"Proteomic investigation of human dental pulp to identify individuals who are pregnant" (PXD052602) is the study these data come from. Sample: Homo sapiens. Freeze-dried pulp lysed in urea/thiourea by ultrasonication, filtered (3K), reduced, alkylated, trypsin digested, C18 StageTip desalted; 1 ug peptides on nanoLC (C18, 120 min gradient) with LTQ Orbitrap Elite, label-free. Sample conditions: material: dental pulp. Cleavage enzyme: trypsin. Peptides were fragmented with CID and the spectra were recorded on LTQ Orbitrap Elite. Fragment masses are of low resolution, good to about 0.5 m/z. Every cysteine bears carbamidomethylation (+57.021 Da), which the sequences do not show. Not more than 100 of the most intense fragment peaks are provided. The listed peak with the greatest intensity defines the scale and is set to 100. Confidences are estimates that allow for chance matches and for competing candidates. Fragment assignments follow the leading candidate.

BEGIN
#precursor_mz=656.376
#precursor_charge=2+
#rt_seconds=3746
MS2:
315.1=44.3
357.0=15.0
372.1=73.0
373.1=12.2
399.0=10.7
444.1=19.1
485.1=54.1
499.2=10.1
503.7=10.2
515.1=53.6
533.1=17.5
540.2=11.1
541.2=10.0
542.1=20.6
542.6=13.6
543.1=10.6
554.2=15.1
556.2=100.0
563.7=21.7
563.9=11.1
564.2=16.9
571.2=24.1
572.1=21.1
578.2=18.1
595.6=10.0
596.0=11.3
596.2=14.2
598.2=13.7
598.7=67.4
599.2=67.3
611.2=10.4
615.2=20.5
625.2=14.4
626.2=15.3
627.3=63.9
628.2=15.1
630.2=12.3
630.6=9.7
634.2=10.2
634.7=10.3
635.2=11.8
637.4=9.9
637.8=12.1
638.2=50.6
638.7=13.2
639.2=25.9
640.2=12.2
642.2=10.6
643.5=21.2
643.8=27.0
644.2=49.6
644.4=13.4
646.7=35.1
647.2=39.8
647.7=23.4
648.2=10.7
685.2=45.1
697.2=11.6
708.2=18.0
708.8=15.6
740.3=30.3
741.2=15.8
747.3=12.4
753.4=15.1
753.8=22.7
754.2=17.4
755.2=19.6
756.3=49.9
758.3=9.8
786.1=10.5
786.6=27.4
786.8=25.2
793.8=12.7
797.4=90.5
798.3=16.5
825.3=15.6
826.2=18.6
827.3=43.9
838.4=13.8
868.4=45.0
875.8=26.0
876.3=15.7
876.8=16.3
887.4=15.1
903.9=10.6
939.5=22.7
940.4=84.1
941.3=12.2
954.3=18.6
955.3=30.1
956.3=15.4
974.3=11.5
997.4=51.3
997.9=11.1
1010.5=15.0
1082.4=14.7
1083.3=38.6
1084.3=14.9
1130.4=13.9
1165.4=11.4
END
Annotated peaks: 315.1 -> y3 +PAK; 372.1 -> y4 +G; 485.1 -> y5 +I; 556.2 -> y6 +A; 627.3 -> y7 +A; 740.3 -> y8 +I; 797.4 -> y9 +G; 868.4 -> y10 +A; 939.5 -> y11 +A; 1010.5 -> y12 +A; 571.2 -> y13++ +M; 373.1 -> b4; 444.1 -> b5 +A; 515.1 -> b6 +A; 685.2 -> b8 +GI; 756.3 -> b9 +A; 827.3 -> b10 +A; 940.4 -> b11 +I; 997.4 -> b12 +G; 1165.4 -> b14 +PA; 554.2 -> b7-H2O; 647.2 -> precursor-H2O++; 628.2 -> y7 M+1; 741.2 -> y8 M+1; 798.3 -> y9 M+1; 941.3 -> b11 M+1
Suggested sequence: AVMAAAGIAAIGPAK, very strong
Molecular formula: C58H102N16O16S; Precursor neutral mass: 1310.737 Da; Cleavage: one end was not made by the enzyme